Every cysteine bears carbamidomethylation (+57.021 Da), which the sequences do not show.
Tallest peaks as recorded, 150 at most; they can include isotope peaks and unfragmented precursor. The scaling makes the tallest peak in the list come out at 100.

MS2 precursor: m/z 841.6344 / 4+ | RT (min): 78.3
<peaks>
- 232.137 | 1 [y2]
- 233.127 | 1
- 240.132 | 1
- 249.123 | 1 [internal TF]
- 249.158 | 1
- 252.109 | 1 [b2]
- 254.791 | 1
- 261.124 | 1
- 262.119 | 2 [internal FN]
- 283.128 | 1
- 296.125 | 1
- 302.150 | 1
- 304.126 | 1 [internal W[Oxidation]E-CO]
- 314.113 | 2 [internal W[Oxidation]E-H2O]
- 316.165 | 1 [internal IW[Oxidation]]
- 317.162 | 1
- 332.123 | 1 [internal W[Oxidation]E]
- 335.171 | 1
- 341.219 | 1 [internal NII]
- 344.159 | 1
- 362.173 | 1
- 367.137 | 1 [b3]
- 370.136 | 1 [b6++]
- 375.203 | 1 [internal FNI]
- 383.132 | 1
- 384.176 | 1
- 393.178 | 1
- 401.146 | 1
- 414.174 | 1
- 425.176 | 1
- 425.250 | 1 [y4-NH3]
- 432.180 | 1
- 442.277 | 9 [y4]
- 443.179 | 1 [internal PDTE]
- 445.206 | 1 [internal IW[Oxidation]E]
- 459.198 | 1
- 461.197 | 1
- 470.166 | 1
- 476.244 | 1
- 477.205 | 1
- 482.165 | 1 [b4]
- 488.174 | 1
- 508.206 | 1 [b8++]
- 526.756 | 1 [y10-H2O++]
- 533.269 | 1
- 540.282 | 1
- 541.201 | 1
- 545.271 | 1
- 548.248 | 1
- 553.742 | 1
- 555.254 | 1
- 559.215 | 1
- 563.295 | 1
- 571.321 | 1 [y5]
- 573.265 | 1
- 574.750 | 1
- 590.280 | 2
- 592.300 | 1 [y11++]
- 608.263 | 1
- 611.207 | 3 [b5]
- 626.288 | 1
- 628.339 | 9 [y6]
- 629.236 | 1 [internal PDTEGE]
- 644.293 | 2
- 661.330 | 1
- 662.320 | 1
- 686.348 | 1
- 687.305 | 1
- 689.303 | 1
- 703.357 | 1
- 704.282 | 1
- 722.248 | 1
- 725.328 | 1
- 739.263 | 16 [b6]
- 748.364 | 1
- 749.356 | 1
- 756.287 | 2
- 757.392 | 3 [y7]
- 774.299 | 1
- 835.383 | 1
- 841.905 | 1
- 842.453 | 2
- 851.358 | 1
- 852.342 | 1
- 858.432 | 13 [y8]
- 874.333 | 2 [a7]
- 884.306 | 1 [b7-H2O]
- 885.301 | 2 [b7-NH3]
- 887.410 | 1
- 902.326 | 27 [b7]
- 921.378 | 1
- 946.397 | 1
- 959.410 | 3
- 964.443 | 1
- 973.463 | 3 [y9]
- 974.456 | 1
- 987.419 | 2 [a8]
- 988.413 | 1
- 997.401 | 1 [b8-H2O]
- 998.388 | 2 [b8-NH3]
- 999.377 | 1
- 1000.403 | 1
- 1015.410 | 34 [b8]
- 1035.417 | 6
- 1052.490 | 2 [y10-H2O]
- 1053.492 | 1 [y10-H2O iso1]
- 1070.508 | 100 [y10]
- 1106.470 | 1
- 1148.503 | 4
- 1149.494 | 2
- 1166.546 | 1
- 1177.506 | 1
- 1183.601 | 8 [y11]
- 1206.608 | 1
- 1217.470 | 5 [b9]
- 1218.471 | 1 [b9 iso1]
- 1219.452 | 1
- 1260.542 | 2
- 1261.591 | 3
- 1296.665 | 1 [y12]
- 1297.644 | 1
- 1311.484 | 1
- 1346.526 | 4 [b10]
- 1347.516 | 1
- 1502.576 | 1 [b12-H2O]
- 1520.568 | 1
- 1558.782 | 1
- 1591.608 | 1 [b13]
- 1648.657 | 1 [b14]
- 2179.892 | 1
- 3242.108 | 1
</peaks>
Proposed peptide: HNDDEQYIW[Oxidation]ESSAGGTFNIIPDTEGEPLGR
Probability: 0.40
Runners-up: none close

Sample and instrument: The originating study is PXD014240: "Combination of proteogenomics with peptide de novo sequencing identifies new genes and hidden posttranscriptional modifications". This sample is of Sordaria macrospora origin. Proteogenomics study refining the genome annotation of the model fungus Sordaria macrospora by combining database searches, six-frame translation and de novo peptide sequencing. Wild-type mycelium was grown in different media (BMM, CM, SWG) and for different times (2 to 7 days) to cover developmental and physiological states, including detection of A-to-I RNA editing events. Sample details: strain: R19027 (wild type); genotype: wild type; genome: PRJNA391581; material: mycelium; time: 7 days; medium: BMM liquid medium; method: trypsin digestion, pH 8. Protein cleavage by trypsin.